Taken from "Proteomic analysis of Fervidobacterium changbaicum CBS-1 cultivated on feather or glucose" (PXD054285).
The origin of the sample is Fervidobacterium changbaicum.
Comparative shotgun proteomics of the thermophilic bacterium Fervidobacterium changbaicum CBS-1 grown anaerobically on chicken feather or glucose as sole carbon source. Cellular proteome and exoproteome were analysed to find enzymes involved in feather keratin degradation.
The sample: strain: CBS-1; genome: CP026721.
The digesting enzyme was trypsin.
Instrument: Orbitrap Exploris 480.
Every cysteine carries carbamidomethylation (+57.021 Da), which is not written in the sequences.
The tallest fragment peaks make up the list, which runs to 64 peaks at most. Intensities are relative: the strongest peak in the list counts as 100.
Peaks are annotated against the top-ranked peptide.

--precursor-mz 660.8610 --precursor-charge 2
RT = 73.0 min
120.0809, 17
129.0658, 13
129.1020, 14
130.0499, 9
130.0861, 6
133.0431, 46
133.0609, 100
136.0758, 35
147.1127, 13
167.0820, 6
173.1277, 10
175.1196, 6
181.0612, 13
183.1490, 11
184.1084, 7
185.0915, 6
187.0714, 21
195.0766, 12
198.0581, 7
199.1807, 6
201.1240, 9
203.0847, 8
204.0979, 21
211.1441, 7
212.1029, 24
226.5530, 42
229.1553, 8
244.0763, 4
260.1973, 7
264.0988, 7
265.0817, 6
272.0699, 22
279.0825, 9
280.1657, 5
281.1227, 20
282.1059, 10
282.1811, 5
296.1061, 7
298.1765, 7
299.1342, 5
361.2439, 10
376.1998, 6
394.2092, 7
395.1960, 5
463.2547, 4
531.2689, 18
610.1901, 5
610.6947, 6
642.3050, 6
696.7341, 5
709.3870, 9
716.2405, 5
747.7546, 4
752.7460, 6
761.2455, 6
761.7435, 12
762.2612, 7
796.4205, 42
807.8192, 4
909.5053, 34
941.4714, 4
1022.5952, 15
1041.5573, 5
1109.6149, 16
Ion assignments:
147.1127 → y1 +K
260.1973 → y2 +L
361.2439 → y3 +T
709.3870 → y6 +NSF
796.4205 → y7 +S
909.5053 → y8 +L
1022.5952 → y9 +L
1109.6149 → y10 +S
212.1029 → b2 +NP
299.1342 → b3 +S
129.1020 → y1-H2O
130.0861 → y1-NH3
195.0766 → b2-NH3
281.1227 → b3-H2O
282.1059 → b3-NH3
394.2092 → b4-H2O
395.1960 → b4-NH3
184.1084 → a2
280.1657 → internal-PSL-H2O
298.1765 → internal-PSL
120.0809 → imm(F)
Putative IDs:
- NPSLLSNSFTLK | 0.99
Formula: C59H97N15O19
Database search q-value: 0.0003
Organism: Fervidobacterium changbaicum
Order not shown by the fragments: N1-P2, N7-F9